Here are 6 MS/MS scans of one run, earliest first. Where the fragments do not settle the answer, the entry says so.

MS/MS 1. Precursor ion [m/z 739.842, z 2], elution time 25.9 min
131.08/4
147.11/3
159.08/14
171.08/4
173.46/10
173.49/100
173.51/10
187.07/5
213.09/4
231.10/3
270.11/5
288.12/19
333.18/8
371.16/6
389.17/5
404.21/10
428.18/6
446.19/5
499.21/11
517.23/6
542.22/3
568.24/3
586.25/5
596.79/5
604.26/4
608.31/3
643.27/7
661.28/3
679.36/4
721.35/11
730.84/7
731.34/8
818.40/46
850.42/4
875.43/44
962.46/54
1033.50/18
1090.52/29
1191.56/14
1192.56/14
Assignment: unassigned

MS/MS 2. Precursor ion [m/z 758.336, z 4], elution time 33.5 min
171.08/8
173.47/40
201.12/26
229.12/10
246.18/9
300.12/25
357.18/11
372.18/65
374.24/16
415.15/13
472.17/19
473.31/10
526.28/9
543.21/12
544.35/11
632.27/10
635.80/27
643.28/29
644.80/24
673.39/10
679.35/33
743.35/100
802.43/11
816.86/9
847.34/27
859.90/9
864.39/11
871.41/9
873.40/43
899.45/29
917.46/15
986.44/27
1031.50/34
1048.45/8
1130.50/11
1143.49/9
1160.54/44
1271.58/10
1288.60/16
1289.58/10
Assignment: none found

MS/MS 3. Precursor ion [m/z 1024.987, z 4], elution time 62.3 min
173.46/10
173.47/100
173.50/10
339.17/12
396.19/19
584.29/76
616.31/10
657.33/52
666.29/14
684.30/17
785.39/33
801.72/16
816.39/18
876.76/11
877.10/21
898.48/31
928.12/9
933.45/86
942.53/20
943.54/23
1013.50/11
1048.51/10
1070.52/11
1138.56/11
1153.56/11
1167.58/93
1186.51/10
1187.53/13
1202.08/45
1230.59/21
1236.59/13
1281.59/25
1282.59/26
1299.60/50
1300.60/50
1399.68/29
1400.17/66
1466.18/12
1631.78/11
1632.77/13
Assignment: not identified

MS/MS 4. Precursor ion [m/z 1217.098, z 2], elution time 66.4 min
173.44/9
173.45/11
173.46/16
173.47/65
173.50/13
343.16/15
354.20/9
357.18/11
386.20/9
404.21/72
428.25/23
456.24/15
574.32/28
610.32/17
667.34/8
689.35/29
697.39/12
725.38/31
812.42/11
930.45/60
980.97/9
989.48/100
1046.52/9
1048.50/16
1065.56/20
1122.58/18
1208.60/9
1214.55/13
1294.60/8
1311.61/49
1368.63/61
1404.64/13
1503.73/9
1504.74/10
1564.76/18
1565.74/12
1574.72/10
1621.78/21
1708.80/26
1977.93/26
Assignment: no reliable match

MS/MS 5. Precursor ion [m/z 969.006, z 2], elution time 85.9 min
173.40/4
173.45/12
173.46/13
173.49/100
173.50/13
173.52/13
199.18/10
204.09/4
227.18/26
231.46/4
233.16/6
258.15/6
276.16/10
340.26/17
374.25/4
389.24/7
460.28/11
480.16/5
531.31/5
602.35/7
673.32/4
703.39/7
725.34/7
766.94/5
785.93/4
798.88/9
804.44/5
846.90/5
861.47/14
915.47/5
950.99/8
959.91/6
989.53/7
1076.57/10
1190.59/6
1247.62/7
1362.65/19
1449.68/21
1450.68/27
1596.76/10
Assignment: LLLFSDGNSQGTTAAAIEK isolated at M+1
Match confidence: 90%
Chemical formula: C84H138N22O30
Theoretical neutral mass: 1934.9949 Da
Marked peaks:
ion	m/z
a2+	199.18
b2+	227.18
y2-H2O+	258.15
y2+	276.16
b3+	340.26
int(LLF)	374.25
y3+	389.24
y4+	460.28
y5+	531.31
y6+	602.35
y14-NH3++	673.32
y7+	703.39
y15++	725.34
y16++	798.88
y8+	804.44
y17-NH3++	846.90
y9+	861.47
y10+	989.53
y11+	1076.57
y12+	1190.59
y13+	1247.62
y14+	1362.65
y15+	1449.68
y15+ 13C	1450.68
y16+	1596.76

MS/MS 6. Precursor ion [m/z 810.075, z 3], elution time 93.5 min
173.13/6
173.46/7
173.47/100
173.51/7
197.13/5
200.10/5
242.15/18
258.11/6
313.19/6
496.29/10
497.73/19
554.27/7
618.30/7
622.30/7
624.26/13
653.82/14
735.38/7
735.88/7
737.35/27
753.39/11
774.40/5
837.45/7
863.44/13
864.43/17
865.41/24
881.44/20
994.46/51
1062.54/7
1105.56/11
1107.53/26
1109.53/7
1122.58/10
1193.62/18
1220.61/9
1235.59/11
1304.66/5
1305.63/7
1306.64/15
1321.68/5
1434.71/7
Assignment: not identified

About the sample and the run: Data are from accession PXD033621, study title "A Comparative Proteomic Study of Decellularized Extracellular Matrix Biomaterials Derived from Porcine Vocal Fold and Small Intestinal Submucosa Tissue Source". The origin of the sample is Sus scrofa. Sample details: material: vocal fold; treatment: decellularized. Cleavage enzyme: trypsin. MS/MS acquired on Orbitrap Fusion.